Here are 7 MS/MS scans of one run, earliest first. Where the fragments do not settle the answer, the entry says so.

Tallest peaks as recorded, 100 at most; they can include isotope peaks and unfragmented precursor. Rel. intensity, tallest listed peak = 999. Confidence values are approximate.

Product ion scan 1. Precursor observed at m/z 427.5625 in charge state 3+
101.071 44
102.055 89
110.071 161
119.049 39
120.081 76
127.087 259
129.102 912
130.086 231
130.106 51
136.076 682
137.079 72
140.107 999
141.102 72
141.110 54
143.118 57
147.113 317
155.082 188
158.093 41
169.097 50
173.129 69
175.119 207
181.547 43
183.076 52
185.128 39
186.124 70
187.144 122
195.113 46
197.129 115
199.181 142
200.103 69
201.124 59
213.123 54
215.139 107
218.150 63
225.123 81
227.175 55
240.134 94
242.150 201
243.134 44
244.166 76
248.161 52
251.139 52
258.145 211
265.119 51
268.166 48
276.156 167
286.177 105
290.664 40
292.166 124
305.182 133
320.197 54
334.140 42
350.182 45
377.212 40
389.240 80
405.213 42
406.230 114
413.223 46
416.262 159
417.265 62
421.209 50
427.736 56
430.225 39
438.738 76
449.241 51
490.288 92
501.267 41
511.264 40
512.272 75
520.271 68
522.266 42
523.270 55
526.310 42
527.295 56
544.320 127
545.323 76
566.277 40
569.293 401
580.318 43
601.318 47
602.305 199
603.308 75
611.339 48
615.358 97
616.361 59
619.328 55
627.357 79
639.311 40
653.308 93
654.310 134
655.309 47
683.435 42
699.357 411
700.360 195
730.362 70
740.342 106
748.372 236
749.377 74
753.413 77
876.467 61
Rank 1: GK[+56.0262]YKEETIEK, high, 90%
Assigned peaks: {"129.102": "y1-H2O", "136.076": "Imm-Y", "147.113": "y1", "748.372": "y6", "130.086": "y1-NH3", "258.145": "y2-H2O", "242.150": "b2", "602.305": "y5-NH3", "276.156": "y2", "490.288": "y4", "102.055": "Imm-E", "225.123": "b2-NH3", "389.240": "y3", "438.738": "y7++", "603.308": "y5-NH3 isotope", "749.377": "y6 isotope", "137.079": "Imm-Y isotope", "730.362": "y6-H2O", "520.271": "y8++", "876.467": "y7", "619.328": "y5", "130.106": "y1-H2O isotope", "421.209": "internal-YKE", "601.318": "y5-H2O", "405.213": "b3", "511.264": "y8-H2O++", "430.225": "y7-NH3++"}

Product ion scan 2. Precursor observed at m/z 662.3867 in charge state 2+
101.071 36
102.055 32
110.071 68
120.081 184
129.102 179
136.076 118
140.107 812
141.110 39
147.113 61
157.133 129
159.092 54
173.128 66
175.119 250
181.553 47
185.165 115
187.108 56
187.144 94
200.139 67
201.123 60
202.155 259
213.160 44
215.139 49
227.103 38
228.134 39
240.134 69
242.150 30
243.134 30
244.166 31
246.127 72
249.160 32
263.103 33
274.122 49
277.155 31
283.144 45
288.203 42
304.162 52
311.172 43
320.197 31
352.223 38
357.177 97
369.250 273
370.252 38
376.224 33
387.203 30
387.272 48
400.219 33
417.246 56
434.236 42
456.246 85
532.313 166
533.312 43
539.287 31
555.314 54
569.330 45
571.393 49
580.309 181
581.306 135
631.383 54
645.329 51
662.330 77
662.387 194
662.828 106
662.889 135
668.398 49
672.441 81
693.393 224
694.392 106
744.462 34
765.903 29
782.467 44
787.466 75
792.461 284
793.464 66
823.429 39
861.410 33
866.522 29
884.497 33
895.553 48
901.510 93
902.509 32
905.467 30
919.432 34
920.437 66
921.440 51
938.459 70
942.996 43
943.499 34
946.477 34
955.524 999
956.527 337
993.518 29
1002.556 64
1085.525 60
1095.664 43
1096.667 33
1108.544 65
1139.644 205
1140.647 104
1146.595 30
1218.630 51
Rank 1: K[+56.0262]K[+56.0262]YVIYIER, high, 90%
Assigned peaks: {"955.524": "y7", "956.527": "y7 isotope", "792.461": "y6", "369.250": "b2", "175.119": "y1", "693.393": "y5", "1139.644": "y8", "662.387": "prec++", "580.309": "y4", "532.313": "b3", "662.889": "prec++ isotope", "157.133": "a1", "136.076": "Imm-Y", "694.392": "y5 isotope", "1140.647": "y8 isotope", "793.464": "y6 isotope", "417.246": "y3", "631.383": "b4", "304.162": "y2", "533.312": "b3 isotope", "352.223": "b2-NH3", "370.252": "b2 isotope", "744.462": "b5", "376.224": "internal-YVI", "400.219": "y3-NH3", "102.055": "Imm-E", "539.287": "internal-YVIY"}

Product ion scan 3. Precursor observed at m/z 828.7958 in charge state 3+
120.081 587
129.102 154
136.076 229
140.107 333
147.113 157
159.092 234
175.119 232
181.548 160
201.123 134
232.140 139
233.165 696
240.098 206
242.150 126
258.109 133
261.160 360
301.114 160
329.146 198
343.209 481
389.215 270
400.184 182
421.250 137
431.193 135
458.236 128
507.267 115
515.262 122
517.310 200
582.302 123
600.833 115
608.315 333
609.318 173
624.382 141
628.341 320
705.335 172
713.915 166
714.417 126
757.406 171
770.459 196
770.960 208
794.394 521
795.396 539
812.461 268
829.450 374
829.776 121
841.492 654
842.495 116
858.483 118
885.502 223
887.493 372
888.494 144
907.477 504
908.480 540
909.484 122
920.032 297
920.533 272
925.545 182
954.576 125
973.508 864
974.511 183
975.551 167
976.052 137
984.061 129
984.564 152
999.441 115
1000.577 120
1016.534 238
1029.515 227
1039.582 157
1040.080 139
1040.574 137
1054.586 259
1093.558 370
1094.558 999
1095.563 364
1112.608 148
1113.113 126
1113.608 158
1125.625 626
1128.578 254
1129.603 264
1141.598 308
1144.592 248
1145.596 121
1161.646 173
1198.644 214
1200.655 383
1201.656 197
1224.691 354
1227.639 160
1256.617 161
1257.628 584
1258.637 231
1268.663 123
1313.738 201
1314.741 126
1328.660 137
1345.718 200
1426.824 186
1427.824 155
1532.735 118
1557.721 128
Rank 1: FLEQQNK[+57.0215]ILLAELEQLKGQGK, moderate, 70%; or other, very low, 30%
Assigned peaks: {"233.165": "a2", "120.081": "Imm-F", "1200.655": "y11", "887.493": "y8", "261.160": "b2", "920.032": "y16++", "920.533": "y16++ isotope", "389.215": "y4", "770.960": "y14++ isotope", "1313.738": "y12", "517.310": "y5", "1201.656": "y11 isotope", "770.459": "y14++", "1426.824": "y13", "713.915": "y13++", "1113.608": "y19++ 2nd isotope", "147.113": "y1", "1039.582": "b17-H2O++", "1427.824": "y13 isotope", "129.102": "y1-H2O", "984.564": "y17++ isotope", "1112.608": "y19++", "888.494": "y8 isotope", "1040.080": "b17-H2O++ isotope", "1040.574": "b17-H2O++ 2nd isotope", "984.061": "y17++", "1314.741": "y12 isotope", "1113.113": "y19++ isotope", "714.417": "y13++ isotope", "1000.577": "y9", "600.833": "y11++"}

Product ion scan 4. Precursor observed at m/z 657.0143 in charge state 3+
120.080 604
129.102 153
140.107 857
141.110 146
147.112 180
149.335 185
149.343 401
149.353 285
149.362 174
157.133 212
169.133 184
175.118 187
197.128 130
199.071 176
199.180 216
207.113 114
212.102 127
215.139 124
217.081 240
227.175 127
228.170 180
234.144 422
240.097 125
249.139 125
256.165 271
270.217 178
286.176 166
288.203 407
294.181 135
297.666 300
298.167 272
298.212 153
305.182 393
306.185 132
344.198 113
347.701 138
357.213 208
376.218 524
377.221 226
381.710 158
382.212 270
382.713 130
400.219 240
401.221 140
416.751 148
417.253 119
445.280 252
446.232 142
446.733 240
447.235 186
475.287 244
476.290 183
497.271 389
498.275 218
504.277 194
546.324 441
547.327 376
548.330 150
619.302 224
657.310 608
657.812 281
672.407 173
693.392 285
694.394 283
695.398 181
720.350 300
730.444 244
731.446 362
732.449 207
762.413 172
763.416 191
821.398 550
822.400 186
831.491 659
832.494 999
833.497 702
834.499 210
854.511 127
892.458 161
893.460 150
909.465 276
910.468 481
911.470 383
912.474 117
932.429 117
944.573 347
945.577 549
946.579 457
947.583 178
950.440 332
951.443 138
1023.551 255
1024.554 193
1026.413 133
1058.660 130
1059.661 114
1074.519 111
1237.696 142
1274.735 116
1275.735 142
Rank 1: K[+56.0262]LFIGGLSFETTDESLR, high, 90%
Assigned peaks: {"120.080": "Imm-F", "821.398": "y7", "288.203": "y2", "950.440": "y8", "720.350": "y6", "445.280": "b3", "619.302": "y5", "157.133": "a1", "504.277": "y4", "175.118": "y1", "822.400": "y7 isotope", "270.217": "a2", "672.407": "b6", "298.212": "b2", "951.443": "y8 isotope", "854.511": "b8-H2O", "932.429": "y8-H2O"}

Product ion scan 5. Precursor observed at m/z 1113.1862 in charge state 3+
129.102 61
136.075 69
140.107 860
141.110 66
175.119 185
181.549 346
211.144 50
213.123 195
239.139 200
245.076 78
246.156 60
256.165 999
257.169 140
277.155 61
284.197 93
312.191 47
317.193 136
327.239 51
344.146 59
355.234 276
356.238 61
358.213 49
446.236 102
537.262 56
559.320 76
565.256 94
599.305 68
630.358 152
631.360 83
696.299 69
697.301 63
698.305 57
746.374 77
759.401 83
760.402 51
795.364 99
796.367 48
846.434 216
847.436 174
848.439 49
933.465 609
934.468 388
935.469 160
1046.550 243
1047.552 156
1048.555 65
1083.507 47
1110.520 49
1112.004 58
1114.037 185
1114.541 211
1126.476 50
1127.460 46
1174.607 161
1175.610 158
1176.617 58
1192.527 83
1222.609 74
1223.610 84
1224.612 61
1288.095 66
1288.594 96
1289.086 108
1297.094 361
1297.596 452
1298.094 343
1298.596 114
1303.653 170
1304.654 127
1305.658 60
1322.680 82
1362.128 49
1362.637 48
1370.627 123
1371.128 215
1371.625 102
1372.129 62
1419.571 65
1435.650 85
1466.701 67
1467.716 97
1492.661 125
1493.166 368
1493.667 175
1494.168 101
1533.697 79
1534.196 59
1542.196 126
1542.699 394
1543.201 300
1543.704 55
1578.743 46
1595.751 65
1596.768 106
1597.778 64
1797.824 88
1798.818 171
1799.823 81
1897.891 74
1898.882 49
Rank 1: AK[+56.0262]VDEFPLC[+57.0215]GHMVSDEYEQLSSEALEAAR, high, 90%
Assigned peaks: {"256.165": "b2", "933.465": "y9", "934.468": "y9 isotope", "355.234": "b3", "1046.550": "y10", "846.434": "y8", "239.139": "b2-NH3", "175.119": "y1", "847.436": "y8 isotope", "1798.818": "y16 isotope", "1303.653": "y12", "1174.607": "y11", "935.469": "y9 2nd isotope", "1175.610": "y11 isotope", "1047.552": "y10 isotope", "630.358": "y6", "257.169": "b2 isotope", "317.193": "y3", "1304.654": "y12 isotope", "1596.768": "y14 isotope", "446.236": "y4", "1467.716": "y13 isotope", "565.256": "internal-PLC[+57.0215]GH", "284.197": "internal-K[+56.0262]V", "1797.824": "y16", "631.360": "y6 isotope", "759.401": "y7", "1799.823": "y16 2nd isotope", "245.076": "internal-DE", "746.374": "b6", "559.320": "y5", "136.075": "Imm-Y", "696.299": "internal-PLC[+57.0215]GHM", "599.305": "b5", "1466.701": "y13", "1595.751": "y14", "1048.555": "y10 2nd isotope", "1597.778": "y14 2nd isotope", "697.301": "internal-PLC[+57.0215]GHM isotope", "356.238": "b3 isotope", "1305.658": "y12 2nd isotope", "246.156": "y2", "344.146": "internal-VDE", "1176.617": "y11 2nd isotope", "698.305": "internal-PLC[+57.0215]GHM 2nd isotope", "327.239": "a3", "760.402": "y7 isotope", "211.144": "internal-PL", "848.439": "y8 2nd isotope", "358.213": "internal-FPL", "1578.743": "y14-NH3"}

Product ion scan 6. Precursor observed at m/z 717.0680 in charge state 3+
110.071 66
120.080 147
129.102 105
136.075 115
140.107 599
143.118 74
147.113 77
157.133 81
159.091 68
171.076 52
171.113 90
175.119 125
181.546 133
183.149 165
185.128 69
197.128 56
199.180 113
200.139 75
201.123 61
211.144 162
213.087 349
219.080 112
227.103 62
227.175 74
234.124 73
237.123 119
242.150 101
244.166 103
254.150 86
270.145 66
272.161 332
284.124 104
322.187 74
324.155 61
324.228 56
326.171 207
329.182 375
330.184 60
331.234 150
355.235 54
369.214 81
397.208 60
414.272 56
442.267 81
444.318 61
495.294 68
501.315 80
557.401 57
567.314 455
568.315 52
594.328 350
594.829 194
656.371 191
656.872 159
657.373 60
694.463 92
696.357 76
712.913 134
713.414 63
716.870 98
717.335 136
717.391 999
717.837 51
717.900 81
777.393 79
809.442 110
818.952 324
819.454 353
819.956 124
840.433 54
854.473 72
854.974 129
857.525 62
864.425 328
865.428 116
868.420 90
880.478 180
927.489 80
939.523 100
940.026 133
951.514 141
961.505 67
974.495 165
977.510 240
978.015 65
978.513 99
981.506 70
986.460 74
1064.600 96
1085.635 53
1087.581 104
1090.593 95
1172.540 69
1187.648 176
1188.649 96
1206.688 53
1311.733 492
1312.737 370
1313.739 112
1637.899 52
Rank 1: SK[+56.0262]GLAPDLPEDLYHLIK[+56.0262]K, high, 90%
Assigned peaks: {"1311.733": "y10", "329.182": "b3", "1312.737": "y10 isotope", "819.454": "y13++ isotope", "272.161": "b2", "818.952": "y13++", "326.171": "internal-PDL", "656.371": "y10++", "656.872": "y10++ isotope", "331.234": "y2", "712.913": "y11++", "940.026": "y16++ isotope", "854.974": "y14++ isotope", "819.956": "y13++ 2nd isotope", "136.075": "Imm-Y", "1313.739": "y10 2nd isotope", "129.102": "y1-H2O", "284.124": "internal-APD", "244.166": "a2", "242.150": "internal-GLA", "939.523": "y16++", "694.463": "y5", "254.150": "b2-H2O", "442.267": "b4", "147.113": "y1", "854.473": "y14++", "495.294": "b5-H2O", "110.071": "Imm-H", "713.414": "y11++ isotope", "857.525": "y6", "444.318": "y3", "657.373": "y10++ 2nd isotope", "330.184": "b3 isotope", "397.208": "internal-LAPD", "557.401": "y4", "414.272": "a4", "355.235": "internal-K[+56.0262]GL", "1085.635": "y8"}

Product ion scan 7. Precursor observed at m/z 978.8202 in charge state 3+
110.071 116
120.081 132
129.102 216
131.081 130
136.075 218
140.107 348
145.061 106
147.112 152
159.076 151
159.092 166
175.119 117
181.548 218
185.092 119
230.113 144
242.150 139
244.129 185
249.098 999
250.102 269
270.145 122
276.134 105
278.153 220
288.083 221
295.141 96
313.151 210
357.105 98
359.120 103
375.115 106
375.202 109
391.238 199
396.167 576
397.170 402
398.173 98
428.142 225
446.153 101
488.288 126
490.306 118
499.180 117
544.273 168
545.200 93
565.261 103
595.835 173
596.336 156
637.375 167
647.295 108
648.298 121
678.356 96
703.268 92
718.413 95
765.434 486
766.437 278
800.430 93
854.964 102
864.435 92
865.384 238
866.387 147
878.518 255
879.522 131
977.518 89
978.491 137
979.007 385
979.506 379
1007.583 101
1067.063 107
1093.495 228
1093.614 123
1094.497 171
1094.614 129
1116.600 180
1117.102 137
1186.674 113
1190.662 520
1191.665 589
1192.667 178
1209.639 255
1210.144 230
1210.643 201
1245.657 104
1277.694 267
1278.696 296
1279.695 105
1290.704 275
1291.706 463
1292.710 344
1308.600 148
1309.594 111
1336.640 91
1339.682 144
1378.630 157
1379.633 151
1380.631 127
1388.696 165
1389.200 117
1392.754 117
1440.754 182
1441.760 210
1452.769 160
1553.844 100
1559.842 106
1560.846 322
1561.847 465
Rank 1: ASNGDAWVEAHGK[+58.0055]LYSPSQIGAFVLMK, moderate, 65%; or other, very low, 35%
Assigned peaks: {"1191.665": "y11 isotope", "1190.662": "y11", "765.434": "y7", "1278.696": "y12 isotope", "766.437": "y7 isotope", "1277.694": "y12", "878.518": "y8", "428.142": "b5-NH3", "278.153": "y2", "136.075": "Imm-Y", "129.102": "y1-H2O", "313.151": "internal-PSQ", "1441.760": "y13 isotope", "391.238": "y3", "1440.754": "y13", "1192.667": "y11 2nd isotope", "595.835": "y11++", "637.375": "y5", "159.092": "Imm-W", "1388.696": "y25++", "596.336": "y11++ isotope", "147.112": "y1", "159.076": "b2", "242.150": "internal-IGA", "120.081": "Imm-F", "879.522": "y8 isotope", "131.081": "a2", "1094.614": "y10 isotope", "1093.614": "y10", "490.306": "y4", "1389.200": "y25++ isotope", "499.180": "b6-NH3", "110.071": "Imm-H", "375.202": "internal-GAFV", "276.134": "internal-GAF", "1279.695": "y12 2nd isotope", "1553.844": "y14", "295.141": "internal-PSQ-H2O"}

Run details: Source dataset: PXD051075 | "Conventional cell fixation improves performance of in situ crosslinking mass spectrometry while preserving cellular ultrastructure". Species listed for the study: Escherichia coli and Homo sapiens. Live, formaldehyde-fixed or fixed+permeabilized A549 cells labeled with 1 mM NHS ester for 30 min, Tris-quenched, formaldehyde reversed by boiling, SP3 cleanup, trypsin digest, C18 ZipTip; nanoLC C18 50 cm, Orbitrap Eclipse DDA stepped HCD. Sample conditions: strain: A549; material: cells; treatment: 4% formaldehyde fixation; dose: 1 mM labeling reagent; time: 30 min labeling; medium: Ham's F-12K with 10% FBS. Digestion: trypsin. Run on Orbitrap Eclipse, fragmented with HCD.